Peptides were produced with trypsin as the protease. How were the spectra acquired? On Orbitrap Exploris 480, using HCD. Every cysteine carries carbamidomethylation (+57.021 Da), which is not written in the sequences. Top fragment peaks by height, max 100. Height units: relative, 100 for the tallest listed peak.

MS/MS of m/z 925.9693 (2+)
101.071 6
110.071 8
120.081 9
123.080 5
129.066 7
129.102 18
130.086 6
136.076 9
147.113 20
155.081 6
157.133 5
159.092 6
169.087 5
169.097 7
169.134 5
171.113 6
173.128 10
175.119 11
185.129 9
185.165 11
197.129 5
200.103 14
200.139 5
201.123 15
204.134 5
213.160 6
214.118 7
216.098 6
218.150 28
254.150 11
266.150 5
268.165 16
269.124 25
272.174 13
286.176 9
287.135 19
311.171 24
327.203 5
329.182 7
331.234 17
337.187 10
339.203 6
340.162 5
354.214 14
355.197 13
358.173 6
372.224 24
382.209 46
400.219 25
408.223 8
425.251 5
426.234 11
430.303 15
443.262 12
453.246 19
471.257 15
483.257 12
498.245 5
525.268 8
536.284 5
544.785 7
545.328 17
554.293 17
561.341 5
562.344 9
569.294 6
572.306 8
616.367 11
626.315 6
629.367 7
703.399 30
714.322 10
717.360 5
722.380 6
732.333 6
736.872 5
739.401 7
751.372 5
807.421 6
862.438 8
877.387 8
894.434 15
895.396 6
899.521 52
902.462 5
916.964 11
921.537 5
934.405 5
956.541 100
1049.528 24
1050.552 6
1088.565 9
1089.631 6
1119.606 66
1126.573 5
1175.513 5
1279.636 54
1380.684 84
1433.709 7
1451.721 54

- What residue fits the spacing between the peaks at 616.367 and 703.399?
  The difference is 87.032, which corresponds to serine (S), residue mass 87.032.

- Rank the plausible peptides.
  AGASLATCYGPVSADVIAK, probability 99%

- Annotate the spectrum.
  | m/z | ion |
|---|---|
| 956.541 | y10 |
| 1380.684 | y13 |
| 1119.606 | y11 |
| 1451.721 | y14 |
| 1279.636 | y12 |
| 899.521 | y9 |
| 382.209 | b5-H2O |
| 703.399 | y7 |
| 218.150 | y2 |
| 269.124 | b4-H2O |
| 400.219 | b5 |
| 372.224 | a5 |
| 147.113 | y1 |
| 453.246 | b6-H2O |
| 287.135 | b4 |
| 129.102 | y1-H2O |
| 545.328 | y5 |
| 331.234 | y3 |
| 554.293 | b7-H2O |
| 268.165 | internal LAT-H2O |
| 471.257 | b6 |
| 430.303 | y4 |
| 201.123 | y2-NH3 |
| 200.103 | b3 |
| 355.197 | internal PVSA |
| 443.262 | a6 |
| 916.964 | parent-H2O^2 |
| 616.367 | y6 |
| 185.165 | internal VI-CO |
| 254.150 | internal GPV |
| 714.322 | b8-H2O |
| 136.076 | immonium Y |
| 286.176 | internal LAT |
| 185.129 | internal LA |
| 572.306 | b7 |
| 877.387 | b9-H2O |
| 1433.709 | y14-H2O |
| 129.066 | b2 |
| 329.182 | internal GASL |
| 213.160 | internal VI |
| 216.098 | internal GAS |
| 155.081 | internal GP |
| 101.071 | a2 |
| 130.086 | y1-NH3 |
| 569.294 | internal PVSADV |
| 895.396 | b9 |
| 732.333 | b8 |
| 157.133 | internal LA-CO |
| 197.129 | internal PV |
| 717.360 | y14-H2O^2 |
| 934.405 | b10-H2O |
| 200.139 | y2-H2O |
| 169.134 | internal PV-CO |

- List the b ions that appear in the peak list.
  b2, b3, b4, b5, b6, b7, b8 and b9.

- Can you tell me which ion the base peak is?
  m/z 956.541 is labelled y10, which refers to the last 10 residues (GPVSADVIAK), charge 1+.

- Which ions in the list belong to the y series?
  y1, y2, y3, y4, y5, y6, y7, y9, y10, y11, y12, y13 and y14.

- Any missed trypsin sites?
  It has none.